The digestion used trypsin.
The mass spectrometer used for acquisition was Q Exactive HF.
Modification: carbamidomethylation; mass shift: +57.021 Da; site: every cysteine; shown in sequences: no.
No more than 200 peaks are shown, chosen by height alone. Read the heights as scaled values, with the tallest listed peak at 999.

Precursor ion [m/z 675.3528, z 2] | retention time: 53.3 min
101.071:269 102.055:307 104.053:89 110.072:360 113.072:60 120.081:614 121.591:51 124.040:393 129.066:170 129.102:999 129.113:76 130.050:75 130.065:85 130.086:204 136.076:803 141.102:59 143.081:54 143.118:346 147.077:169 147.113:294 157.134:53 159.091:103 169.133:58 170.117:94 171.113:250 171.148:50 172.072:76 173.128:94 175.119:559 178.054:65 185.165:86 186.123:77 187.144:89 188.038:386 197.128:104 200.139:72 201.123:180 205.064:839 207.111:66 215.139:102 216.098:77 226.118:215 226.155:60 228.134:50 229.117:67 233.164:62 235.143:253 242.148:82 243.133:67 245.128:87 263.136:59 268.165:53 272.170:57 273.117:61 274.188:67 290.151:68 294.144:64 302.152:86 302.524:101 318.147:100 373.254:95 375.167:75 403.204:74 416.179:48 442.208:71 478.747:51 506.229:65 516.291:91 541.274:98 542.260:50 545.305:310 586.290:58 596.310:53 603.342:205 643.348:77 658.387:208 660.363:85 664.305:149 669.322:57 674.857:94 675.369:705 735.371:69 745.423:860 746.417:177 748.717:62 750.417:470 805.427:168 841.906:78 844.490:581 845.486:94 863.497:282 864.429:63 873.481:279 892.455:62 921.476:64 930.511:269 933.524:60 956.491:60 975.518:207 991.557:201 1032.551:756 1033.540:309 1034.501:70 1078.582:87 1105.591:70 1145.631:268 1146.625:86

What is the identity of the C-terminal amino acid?
Arginine, written R.

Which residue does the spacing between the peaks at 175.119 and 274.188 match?
The distance between the peaks is 99.069, which fits the residue mass of valine (V), 99.068.

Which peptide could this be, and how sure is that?
GM[Oxidation]IGMVSIGDVVR
Confidence in the match: firm, 99%
Runners-up: nothing close

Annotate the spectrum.
175.12 is y1 | 274.19 is y2 | 373.25 is y3 | 545.31 is y5 | 658.39 is y6 | 745.42 is y7 | 844.49 is y8 | 975.52 is y9 | 1032.55 is y10 | 1145.63 is y11 | 205.06 is b2 | 318.15 is b3 | 375.17 is b4 | 290.15 is a3 | 643.35 is prec-CH4SO++ | 302.15 is int(IGM) | 104.05 is immonium M | 129.11 is immonium R | 845.49 is y8 iso1 | 1146.63 is y11 iso1

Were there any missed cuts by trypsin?
No missed sites.

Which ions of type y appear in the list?
y1, y2, y3, y5, y6, y7, y8, y9, y10 and y11.

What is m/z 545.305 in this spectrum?
m/z 545.305 represents y5, namely the last 5 residues (GDVVR), charge 1+.

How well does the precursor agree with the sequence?
theoretical_mz=675.3494; error=+5.0 ppm.